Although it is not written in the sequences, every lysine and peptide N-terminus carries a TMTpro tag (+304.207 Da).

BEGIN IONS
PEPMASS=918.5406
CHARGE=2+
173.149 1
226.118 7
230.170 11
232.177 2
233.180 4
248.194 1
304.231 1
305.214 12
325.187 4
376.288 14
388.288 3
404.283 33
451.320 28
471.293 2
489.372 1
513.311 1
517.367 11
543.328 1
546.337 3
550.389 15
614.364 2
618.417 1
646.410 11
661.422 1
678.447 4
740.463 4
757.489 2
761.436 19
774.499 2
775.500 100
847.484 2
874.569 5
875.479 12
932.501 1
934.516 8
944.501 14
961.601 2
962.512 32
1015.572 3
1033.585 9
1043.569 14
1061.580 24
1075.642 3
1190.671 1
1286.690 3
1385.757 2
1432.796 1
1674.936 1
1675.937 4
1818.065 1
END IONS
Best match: VLEDNSVPQVK - confident, 99%
Mods: only the fixed ones | Matched intensity: 89% | Precursor neutral mass: 1835.067 Da
Peak identities:
| m/z | ion |
|---|---|
| 226.118 | internal PQ |
| 305.214 | whole tag |
| 325.187 | internal VPQ |
| 376.288 | a(1) |
| 404.283 | b(1) |
| 451.320 | y(1) |
| 489.372 | a(2) |
| 517.367 | b(2) |
| 550.389 | y(2) |
| 618.417 | a(3) |
| 646.410 | b(3) |
| 661.422 | y(3)-NH3 |
| 678.447 | y(3) |
| 757.489 | y(4)-H2O |
| 761.436 | b(4) |
| 775.500 | y(4) |
| 847.484 | a(5) |
| 874.569 | y(5) |
| 875.479 | b(5) |
| 934.516 | a(6) |
| 944.501 | b(6)-H2O |
| 961.601 | y(6) |
| 962.512 | b(6) |
| 1033.585 | a(7) |
| 1043.569 | b(7)-H2O |
| 1061.580 | b(7) |
| 1075.642 | y(7) |
| 1190.671 | y(8) |
| 1286.690 | b(9) |
| 1385.757 | b(10) |
| 1432.796 | y(10) |

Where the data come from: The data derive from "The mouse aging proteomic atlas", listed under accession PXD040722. The sample analysed here came from Mus musculus. The sample: strain: C57BL/6J; genotype: wild type; mixed in run: ages 6, 15, 24 and 30 months. Cleavage enzyme: trypsin. Spectrometer: Orbitrap Fusion Lumos.